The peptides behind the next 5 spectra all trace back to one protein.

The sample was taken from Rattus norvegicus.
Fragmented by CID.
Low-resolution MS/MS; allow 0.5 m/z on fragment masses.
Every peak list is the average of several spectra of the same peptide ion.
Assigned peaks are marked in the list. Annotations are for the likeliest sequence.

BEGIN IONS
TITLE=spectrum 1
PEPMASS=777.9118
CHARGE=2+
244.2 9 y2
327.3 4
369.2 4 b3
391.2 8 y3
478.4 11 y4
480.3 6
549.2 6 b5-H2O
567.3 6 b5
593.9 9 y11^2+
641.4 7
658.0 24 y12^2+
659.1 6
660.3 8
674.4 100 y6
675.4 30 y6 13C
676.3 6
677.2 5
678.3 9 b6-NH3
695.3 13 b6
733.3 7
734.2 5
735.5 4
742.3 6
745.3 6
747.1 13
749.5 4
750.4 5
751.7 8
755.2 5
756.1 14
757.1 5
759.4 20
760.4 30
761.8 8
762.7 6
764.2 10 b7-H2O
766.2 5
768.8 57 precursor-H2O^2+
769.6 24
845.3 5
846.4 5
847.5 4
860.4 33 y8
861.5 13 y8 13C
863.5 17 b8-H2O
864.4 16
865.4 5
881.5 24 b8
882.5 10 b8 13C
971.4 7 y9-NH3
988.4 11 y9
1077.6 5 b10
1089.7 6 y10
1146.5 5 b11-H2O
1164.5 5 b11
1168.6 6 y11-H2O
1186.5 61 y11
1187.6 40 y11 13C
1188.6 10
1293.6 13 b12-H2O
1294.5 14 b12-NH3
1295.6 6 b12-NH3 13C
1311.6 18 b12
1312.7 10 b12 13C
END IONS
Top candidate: E(-18.01)EKPTQSVPVSFPK
Assignment confidence: confident, 99%

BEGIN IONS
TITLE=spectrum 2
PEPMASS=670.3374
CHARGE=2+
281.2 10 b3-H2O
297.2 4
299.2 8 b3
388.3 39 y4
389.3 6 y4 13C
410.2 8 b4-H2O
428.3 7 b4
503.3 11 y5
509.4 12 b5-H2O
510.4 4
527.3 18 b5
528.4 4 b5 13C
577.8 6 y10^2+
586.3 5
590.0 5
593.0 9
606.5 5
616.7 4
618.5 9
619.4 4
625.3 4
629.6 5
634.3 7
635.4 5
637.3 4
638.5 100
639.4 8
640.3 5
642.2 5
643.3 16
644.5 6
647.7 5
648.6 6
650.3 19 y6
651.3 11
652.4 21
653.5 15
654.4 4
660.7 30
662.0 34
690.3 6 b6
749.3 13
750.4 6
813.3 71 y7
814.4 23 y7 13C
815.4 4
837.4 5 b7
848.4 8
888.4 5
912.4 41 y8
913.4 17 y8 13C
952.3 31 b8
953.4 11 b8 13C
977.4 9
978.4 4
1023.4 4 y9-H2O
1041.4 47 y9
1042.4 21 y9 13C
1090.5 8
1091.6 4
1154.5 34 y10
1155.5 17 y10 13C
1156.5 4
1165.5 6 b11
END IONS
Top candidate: GKIEVYM(+15.99)DGGVR
Assignment confidence: confident, 99%

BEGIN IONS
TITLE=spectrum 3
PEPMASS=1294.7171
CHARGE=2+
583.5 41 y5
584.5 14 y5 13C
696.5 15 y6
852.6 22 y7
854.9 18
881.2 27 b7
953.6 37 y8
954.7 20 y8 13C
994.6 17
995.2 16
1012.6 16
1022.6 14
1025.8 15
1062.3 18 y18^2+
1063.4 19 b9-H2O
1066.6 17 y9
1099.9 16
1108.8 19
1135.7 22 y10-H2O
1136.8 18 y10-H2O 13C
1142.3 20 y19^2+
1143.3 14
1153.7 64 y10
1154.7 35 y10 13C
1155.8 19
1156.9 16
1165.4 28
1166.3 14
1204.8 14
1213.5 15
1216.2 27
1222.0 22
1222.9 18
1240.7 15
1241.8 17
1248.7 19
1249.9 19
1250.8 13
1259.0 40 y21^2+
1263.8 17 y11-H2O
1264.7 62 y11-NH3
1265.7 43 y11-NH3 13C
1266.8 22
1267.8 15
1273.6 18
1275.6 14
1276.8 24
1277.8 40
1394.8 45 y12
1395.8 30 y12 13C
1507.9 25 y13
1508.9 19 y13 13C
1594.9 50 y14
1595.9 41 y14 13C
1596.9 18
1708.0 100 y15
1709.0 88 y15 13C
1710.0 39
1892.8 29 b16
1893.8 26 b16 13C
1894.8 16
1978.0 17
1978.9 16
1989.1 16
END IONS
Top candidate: ASFC(+57.02)WNDLSLLQSITRLPIILK
Assignment confidence: confident, 99%

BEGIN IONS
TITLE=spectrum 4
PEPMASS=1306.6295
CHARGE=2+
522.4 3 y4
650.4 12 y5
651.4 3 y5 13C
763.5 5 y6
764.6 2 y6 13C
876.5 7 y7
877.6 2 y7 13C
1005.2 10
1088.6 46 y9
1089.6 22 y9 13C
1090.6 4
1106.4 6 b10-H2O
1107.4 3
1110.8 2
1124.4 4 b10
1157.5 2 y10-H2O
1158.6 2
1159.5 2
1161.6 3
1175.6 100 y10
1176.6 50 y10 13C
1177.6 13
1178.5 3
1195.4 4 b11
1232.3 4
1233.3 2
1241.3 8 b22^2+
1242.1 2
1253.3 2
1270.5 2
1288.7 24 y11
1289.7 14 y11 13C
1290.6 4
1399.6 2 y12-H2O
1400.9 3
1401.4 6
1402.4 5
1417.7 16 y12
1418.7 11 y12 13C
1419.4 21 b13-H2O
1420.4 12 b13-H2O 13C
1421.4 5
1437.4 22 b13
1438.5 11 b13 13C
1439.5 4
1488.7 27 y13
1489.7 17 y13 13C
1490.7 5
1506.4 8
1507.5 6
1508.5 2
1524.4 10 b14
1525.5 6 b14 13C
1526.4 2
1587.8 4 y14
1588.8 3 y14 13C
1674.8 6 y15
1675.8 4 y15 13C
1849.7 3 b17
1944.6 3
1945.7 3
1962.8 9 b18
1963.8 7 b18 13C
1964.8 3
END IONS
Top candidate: C(+57.02)MTLSGC(+57.02)QSVAEISPDLIQFSRL
Assignment confidence: confident, 99%

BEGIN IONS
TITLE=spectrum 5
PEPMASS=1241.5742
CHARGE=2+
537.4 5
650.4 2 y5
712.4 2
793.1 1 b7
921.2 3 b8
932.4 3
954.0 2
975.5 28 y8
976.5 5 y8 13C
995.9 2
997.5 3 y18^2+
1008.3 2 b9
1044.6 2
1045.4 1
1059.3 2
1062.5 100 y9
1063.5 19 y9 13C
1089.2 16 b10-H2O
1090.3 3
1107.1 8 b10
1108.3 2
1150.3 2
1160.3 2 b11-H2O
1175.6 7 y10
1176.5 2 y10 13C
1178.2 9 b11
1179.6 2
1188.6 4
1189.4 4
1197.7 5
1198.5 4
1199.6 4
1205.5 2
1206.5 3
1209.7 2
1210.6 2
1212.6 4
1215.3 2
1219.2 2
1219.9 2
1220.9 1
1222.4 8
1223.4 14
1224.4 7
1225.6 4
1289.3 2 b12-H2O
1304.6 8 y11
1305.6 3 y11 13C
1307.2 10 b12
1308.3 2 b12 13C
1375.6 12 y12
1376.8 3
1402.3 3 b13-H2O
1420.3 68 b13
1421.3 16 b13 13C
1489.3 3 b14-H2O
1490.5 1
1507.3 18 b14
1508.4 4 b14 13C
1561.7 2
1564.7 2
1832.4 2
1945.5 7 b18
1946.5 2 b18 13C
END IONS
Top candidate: C(+39.99)MTLSGC(+57.02)QSVAEISPDLIQFSR
Assignment confidence: confident, 99%

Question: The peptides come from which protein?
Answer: 2-Hydroxyacid oxidase 2 (Hao2, Q07523).

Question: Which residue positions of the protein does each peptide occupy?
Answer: EEKPTQSVPVSFPK (189-202), ASFCWNDLSLLQSITRLPIILK (203-224), GKIEVYMDGGVR (272-283), CMTLSGCQSVAEISPDLIQFSR (331-352), CMTLSGCQSVAEISPDLIQFSRL (331-353).

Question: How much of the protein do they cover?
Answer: 20% of the sequence (71 out of 353 residues).